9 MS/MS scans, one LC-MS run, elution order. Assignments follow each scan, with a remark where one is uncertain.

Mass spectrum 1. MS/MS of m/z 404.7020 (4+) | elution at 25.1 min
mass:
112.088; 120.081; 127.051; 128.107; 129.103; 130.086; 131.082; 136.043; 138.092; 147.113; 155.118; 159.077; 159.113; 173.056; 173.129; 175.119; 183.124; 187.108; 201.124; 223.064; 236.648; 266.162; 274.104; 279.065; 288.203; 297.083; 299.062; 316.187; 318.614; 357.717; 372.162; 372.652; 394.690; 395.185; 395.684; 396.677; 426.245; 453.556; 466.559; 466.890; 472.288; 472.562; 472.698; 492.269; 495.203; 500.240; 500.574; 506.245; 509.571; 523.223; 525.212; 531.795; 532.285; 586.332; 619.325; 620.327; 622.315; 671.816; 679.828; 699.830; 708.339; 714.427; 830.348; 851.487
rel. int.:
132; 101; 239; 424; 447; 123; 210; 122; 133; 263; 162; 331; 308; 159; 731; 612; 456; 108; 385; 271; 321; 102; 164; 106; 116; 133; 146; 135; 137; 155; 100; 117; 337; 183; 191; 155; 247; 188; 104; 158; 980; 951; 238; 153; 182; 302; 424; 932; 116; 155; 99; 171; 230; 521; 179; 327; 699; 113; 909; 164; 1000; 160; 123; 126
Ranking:
  VTGDM(+31.99)QTHKNPSLR: 0.85
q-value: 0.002
Species: Drosophila melanogaster
Order not fixed by the main ion series: M5-T7, P11-S12
Fragment annotation: y12++ 708.339, y4 472.288, y12+++ 472.562, y13+++ 506.245, y11++ 679.828, a2 173.129, y10++ 622.315, y1 175.119, y5 586.332, b2 201.124, int(TG) 159.077, y4++ 236.648, y7++ 426.245, y9-NH3++ 532.285, int(TG-CO) 131.082, y11+++ 453.556, y9-H2O++ 531.795, int(TGD) 274.104, y12-NH3++ 699.830, y6 714.427, int(GD) 173.056, y6++ 357.717, immonium R-NH3 112.088, y7 851.487, y2 288.203, int(DM(+31.99)) 279.065, int(HK) 266.162

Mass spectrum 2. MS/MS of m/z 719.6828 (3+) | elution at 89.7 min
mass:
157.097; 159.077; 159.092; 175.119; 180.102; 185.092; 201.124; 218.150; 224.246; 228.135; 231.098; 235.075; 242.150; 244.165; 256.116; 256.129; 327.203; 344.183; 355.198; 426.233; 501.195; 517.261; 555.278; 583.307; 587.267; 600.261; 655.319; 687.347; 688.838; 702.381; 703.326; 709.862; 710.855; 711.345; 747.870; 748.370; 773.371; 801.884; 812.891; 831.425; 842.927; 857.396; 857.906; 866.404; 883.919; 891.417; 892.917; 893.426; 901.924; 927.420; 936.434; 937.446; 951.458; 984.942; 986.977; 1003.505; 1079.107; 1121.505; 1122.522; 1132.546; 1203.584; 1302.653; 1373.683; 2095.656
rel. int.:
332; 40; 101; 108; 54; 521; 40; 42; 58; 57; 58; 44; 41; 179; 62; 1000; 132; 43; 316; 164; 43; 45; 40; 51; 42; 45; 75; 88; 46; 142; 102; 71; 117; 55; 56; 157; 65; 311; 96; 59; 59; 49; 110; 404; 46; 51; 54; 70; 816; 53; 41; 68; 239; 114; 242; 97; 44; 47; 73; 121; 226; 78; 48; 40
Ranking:
  (+26.02)-SAAVAEGGDAVAETAKGEEGSPK: 0.80
Fragment annotation: b3 256.129, y19++ 901.924, b2 185.092, y18++ 866.404, a2 157.097, b4 355.198, y17++ 801.884, y21++ 986.977, y20++ 951.458, y12 1203.584, y2 244.165, b5 426.233, a4 327.203, y11 1132.546, y7 703.326, y10 1003.505, y14++ 687.347, y13 1302.653, y19-H2O++ isotope 893.426, y16++ 773.371, y8 831.425, int(ET) 231.098, a3 228.135, y19-H2O++ 892.917, y18-H2O++ 857.396, y14 1373.683, y5 517.261, int(AAV) 242.150, b11-H2O 936.434, b6 555.278

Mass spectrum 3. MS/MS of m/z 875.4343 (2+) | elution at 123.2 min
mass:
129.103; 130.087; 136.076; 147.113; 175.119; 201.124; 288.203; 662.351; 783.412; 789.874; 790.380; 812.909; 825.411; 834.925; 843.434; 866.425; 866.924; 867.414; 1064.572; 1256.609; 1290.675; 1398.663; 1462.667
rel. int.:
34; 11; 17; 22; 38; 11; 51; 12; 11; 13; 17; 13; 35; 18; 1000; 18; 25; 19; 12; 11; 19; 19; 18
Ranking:
  (+42.01)-RM(+15.99)NPEVNVTAYELR: 0.35
Fragment annotation: parent-CH4SO++ 843.434, y2 288.203, y1 175.119, parent-NH3++ 866.924, b12-CH4SO 1398.663, y11 1290.675, b12 1462.667, parent-H2O++ 866.425, immonium Y 136.076, y9 1064.572

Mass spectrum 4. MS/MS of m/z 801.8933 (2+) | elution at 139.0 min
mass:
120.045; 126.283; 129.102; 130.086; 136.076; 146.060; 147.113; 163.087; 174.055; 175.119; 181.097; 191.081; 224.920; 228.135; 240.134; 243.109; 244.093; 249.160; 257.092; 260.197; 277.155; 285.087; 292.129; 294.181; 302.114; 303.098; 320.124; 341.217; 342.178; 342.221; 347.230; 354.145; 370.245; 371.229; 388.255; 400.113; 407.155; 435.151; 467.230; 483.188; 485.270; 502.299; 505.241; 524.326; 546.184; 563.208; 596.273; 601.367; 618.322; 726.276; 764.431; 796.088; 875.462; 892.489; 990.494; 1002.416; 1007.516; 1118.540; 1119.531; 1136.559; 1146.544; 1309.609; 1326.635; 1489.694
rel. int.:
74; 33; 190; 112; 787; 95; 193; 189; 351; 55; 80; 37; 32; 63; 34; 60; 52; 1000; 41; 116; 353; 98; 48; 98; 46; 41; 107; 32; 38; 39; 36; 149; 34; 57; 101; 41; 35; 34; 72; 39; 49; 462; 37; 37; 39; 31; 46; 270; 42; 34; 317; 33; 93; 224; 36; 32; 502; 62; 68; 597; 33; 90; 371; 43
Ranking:
  LYW(+3.99)EDQYVNQIK: 0.90
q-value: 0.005
Species: Drosophila melanogaster
Order not fixed by the main ion series: none
Fragment annotation: a2 249.160, immonium Y 136.076, y9 1136.559, y8 1007.516, y4 502.299, y10 1326.635, b2 277.155, y6 764.431, y5 601.367, y7 892.489, y1 147.113, y1-H2O 129.102, int(YW(+3.99)) 354.145, y2 260.197, y1-NH3 130.086, int(W(+3.99)E) 320.124, y3 388.255, y7-NH3 875.462, y10-NH3 1309.609, b3 467.230, y9-NH3 1119.531, y9-H2O 1118.540, int(NQ) 243.109, y3-NH3 371.229, int(DQ) 244.093, y4-NH3 485.270, int(QY) 292.129, b4 596.273, int(W(+3.99)E-H2O) 302.114, y11 1489.694, int(YW(+3.99)E) 483.188, int(VNQ) 342.178, int(QYVN) 505.241, y8-NH3 990.494, int(DQY) 407.155, y3-H2O 370.245, int(W(+3.99)ED) 435.151, b7 1002.416, int(W(+3.99)EDQ) 563.208

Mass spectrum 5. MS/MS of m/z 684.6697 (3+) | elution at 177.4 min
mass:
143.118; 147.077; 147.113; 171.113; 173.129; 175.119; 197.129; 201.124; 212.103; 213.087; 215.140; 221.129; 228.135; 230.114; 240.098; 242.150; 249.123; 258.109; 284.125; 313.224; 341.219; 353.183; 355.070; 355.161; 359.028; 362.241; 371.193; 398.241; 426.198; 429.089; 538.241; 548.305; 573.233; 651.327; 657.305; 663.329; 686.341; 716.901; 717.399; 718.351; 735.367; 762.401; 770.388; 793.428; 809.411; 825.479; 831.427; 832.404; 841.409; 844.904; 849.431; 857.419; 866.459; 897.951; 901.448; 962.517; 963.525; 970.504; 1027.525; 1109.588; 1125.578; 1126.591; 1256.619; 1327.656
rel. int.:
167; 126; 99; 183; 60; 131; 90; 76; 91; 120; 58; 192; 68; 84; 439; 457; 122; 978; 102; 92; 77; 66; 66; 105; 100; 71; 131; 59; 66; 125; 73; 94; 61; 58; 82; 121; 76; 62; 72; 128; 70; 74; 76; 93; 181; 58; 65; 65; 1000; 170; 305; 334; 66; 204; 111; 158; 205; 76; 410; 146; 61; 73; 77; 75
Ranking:
  (+42.01)-SQLPDAAAM(+15.99)FLSVDADSKK: 0.85
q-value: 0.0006
Order not fixed by the main ion series: S1-Q2, P4-D5, A15-D16, S17-K18
Fragment annotation: y16++ 841.409, b2 258.109, int(QL) 242.150, b2-H2O 240.098, y8 849.431, y17++ 897.951, y16-CH4SO++ 809.411, y9 962.517, y10 1109.588, b3 371.193, y6 663.329, int(PD) 213.087, int(PDAA) 355.161, int(PDA) 284.125, y1 147.113, y5 548.305, a2 230.114, y11 1256.619, int(LS) 201.124, y12 1327.656, y7 762.401, y3 362.241, y14++ 735.367, b3-H2O 353.183, int(PDAAA) 426.198, y8-H2O 831.427, y8-NH3 832.404, int(PDAAAM(+15.99)) 573.233, int(LS-CO) 173.129

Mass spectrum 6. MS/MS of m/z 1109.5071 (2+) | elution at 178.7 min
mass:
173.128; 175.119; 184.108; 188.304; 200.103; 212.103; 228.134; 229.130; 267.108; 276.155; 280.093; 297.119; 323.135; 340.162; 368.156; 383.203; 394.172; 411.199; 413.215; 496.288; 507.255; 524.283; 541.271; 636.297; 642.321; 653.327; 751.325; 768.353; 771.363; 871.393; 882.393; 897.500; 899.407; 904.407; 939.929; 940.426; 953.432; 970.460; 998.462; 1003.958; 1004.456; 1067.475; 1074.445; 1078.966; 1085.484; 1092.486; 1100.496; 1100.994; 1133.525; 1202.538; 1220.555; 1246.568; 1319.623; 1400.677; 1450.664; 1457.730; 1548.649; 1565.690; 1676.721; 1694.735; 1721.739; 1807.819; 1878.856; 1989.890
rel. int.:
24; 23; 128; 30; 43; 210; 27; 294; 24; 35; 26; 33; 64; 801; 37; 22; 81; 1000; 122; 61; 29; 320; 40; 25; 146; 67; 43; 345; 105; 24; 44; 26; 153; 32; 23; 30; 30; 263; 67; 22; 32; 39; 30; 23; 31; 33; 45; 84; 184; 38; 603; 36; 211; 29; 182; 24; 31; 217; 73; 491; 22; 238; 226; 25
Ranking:
  (+26.02)-NAQAIEDMVSYAQETQHEK: 0.70
Fragment annotation: b4 411.199, b3 340.162, y10 1220.555, y14 1694.735, b7 768.353, b5 524.283, y8 970.460, y15 1807.819, y16 1878.856, y13 1565.690, y11 1319.623, b2 212.103, y9 1133.525, y12 1450.664, y5 642.321, a2 184.108, y3 413.215, y6 771.363, parent-NH3++ 1100.994, b4-NH3 394.172, y14-H2O 1676.721, b6 653.327, b9 998.462, b3-NH3 323.135, a5 496.288, parent-H2O++ 1100.496, y7-NH3 882.393, b7-NH3 751.325, int(AQ) 200.103, y4 541.271, b10-H2O 1067.475, y10-H2O 1202.538, y2 276.155, y17++ isotope 1004.456, y15++ 904.407, b10 1085.484, y8-NH3 953.432, y16++ isotope 940.426, b5-NH3 507.255, y17-NH3 1989.890, b6-NH3 636.297, int(HE) 267.108, y16++ 939.929, a4 383.203, y17++ 1003.958

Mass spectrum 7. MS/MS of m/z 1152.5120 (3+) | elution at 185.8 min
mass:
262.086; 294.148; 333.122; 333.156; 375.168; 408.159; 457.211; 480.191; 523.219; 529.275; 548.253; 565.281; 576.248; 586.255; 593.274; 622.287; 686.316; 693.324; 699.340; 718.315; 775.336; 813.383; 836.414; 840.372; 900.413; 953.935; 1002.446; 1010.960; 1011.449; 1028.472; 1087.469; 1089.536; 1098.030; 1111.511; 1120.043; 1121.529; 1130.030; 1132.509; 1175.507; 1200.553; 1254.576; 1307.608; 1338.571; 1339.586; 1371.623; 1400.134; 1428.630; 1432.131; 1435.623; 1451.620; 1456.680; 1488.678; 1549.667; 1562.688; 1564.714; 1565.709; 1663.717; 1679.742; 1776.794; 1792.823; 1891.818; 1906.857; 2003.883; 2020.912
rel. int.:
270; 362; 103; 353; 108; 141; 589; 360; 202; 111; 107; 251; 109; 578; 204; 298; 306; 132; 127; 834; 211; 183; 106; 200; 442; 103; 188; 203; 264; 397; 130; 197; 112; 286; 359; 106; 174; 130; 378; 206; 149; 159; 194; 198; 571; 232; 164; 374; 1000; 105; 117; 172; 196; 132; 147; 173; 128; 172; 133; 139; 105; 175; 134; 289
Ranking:
  FANM(+15.99)LGEDVASHYLDLNNPYMQSNIEYM(+31.99)K: 0.25
  FANM(+15.99)LGEDVASHYLDLNNPYM(+31.99)QSNIEYMK: 0.10
The fragments leave the site open.
Fragment annotation for the leading candidate: y11 1435.623, y11++ 718.315, y9 1175.507, y24++ 1432.131, b4 480.191, b3 333.156, b18 2020.912, int(NM(+15.99)) 262.086, a5 565.281, y12++ 775.336, b5 593.274, b18++ 1010.960, b15++ 840.372, y10 isotope 1339.586, y12 1549.667, y10 1338.571, b18-NH3++ 1002.446, b17 1906.857, b14 isotope 1565.709, b15 1679.742, y25++ 1488.678, b14 1564.714, b16 1792.823, b18-NH3 2003.883, y14 1776.794, b20-NH3++ 1132.509, y13 1663.717, b5-CH4SO 529.275, b5-NH3 576.248, int(NM(+15.99)L) 375.168, y15 1891.818, b13 1451.620, int(ANM(+15.99)) 333.122, b17++ 953.935

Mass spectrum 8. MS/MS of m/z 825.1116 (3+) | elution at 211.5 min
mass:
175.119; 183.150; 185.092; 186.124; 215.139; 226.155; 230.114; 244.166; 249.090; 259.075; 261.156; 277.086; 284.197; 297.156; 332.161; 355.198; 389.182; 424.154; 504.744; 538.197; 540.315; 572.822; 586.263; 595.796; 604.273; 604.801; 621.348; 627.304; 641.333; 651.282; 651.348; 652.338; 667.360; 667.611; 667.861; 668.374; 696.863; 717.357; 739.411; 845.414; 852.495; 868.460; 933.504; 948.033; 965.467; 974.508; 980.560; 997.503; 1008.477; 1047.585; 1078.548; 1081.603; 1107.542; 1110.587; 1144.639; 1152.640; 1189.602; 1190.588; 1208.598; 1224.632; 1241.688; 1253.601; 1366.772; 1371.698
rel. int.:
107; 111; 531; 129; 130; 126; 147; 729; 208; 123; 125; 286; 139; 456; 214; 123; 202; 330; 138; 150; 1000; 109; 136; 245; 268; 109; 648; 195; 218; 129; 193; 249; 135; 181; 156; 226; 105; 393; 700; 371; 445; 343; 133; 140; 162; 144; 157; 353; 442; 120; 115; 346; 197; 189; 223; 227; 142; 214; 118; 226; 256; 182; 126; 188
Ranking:
  (+26.02)-SAFGSQLQYVTLATQIAQPAQPK: 0.75
Fragment annotation: y5 540.315, y2 244.166, y7 739.411, b2 185.092, int(AQP) 297.156, y8 852.495, b9 1008.477, b7 717.357, b8 845.414, y10 1081.603, b6 604.273, y11 1152.640, y6 668.374, b3 332.161, b11-H2O 1190.588, b4 389.182, b10 1107.542, y6-NH3 651.348, y9 980.560, int(TQ) 230.114, b6-H2O 586.263, int(TL) 215.139, y13 1366.772, y2-H2O 226.155, y3-NH3 355.198, b11 1208.598

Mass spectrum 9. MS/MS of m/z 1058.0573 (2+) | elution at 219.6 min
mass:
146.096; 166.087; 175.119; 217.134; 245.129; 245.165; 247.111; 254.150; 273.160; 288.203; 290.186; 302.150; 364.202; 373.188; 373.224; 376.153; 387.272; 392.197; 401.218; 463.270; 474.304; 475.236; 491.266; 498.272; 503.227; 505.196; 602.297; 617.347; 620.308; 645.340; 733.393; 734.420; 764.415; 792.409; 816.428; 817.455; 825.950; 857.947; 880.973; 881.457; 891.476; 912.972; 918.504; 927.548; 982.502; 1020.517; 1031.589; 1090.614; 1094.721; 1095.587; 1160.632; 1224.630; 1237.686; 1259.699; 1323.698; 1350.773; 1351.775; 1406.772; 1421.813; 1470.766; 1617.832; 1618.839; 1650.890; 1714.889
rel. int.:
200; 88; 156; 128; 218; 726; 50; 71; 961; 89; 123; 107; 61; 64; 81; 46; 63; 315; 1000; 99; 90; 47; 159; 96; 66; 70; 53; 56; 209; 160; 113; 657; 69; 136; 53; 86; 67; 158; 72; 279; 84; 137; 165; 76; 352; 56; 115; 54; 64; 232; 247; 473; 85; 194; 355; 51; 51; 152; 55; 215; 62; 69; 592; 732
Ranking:
  (+26.02)-VFQPFFVELTM(+15.99)PYSVIR: 0.90
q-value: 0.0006
Species: Bos taurus
Order not fixed by the main ion series: V1-F2, P12-Y13
Fragment annotation: b3 401.218, b2 273.160, y14 1714.889, a2 245.165, y6 734.420, y14-CH4SO 1650.890, y10 1224.630, y11 1323.698, y8 982.502, int(PFF) 392.197, y7 881.457, y10-CH4SO 1160.632, y9 1095.587, int(PF) 245.129, y12 1470.766, int(PFFVE) 620.308, y11-CH4SO 1259.699, y8-CH4SO 918.504, b5 645.340, int(PFFV) 491.266, y14++ 857.947, y1 175.119, y12-CH4SO 1406.772, y15-H2O++ 912.972, b6 792.409, int(PF-CO) 217.134, y9-CH4SO 1031.589, int(PFFVEL) 733.393, b4 498.272, y4 474.304, y2 288.203, y7-CH4SO 817.455, b7 891.476, a3 373.224, y13 isotope 1618.839, a6 764.415, y14-CH4SO++ 825.950, int(FQP) 373.188, y3 387.272, y13 1617.832, b8 1020.517, a5 617.347

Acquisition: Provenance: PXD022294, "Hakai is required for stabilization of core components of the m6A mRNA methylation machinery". Sample from Drosophila melanogaster. Sample details: strain: S2R+; material: cells; genotype: control knockdown (lacZ dsRNA). Digest: trypsin. Fragmentation by HCD; spectra measured on Q Exactive Plus.